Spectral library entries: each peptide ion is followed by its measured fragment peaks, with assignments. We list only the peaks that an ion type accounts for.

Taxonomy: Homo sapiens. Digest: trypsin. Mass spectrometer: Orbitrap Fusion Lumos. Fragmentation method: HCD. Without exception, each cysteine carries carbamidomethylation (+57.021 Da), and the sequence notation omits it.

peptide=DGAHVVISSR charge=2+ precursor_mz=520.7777
86.10:6 "imm(L/I)"
88.04:3 "a1"
110.07:72 "imm(H)"
145.06:3 "a2"
158.09:5 "y1-NH3"
173.06:12 "b2"
175.12:13 "y1"
181.11:3 "internal AH-CO"
209.10:6 "internal AH"
209.14:14 "internal HV-CO"
216.10:14 "a3"
237.14:15 "internal HV"
245.12:4 "y2-NH3"
262.15:3 "y2"
266.13:11 "internal GAH"
332.16:8 "y3-NH3"
336.20:3 "internal HVV"
349.18:15 "y3"
353.16:24 "a4"
363.14:4 "b4-H2O"
365.19:4 "internal GAHV"
381.15:52 "b4"
399.24:40 "y7^2+"
434.75:3 "y8^2+"
435.26:4 "y8^2+ isotope"
452.23:12 "a5"
462.27:27 "y4"
480.22:22 "b5"
511.77:4 "prec-H2O^2+"
561.34:100 "y5"
579.29:9 "b6"
660.41:75 "y6"
797.46:12 "y7"
P(correct): 99%

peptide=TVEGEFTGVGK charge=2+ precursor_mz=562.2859
84.08:4 "imm(K-NH3)"
102.06:7 "imm(E)"
120.08:7 "imm(F)"
129.10:10 "y1-H2O"
130.09:4 "y1-NH3"
147.11:9 "y1"
173.13:100 "a2"
183.11:3 "b2-H2O"
201.12:46 "b2"
204.13:10 "y2"
303.20:3 "y3"
330.17:3 "b3"
360.22:11 "y4"
461.27:9 "y5"
608.34:8 "y6"
737.38:3 "y7"
794.40:22 "y8"
905.43:9 "y9-H2O"
923.45:53 "y9"
P(correct): 99%

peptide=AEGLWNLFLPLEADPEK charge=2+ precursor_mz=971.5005
120.08:38 "imm(F)"
129.10:43 "y1-H2O"
147.11:9 "y1"
159.09:37 "imm(W)"
201.09:15 "b2"
228.13:8 "internal NL"
258.11:39 "b3"
301.13:12 "internal WN"
343.20:22 "a4"
371.19:13 "b4"
373.21:35 "y3"
414.21:12 "internal LWN"
488.24:10 "y4"
526.25:38 "internal PLEAD"
557.27:10 "b5"
559.27:8 "y5"
654.29:8 "b6-NH3"
688.32:12 "y6"
784.40:11 "b7"
898.45:100 "y8"
993.53:9 "y9-H2O"
1011.53:49 "y9"
1158.60:59 "y10"
1271.69:15 "y11"
1385.73:27 "y12"
1386.73:29 "y12 isotope"
1571.80:15 "y13"
P(correct): 99%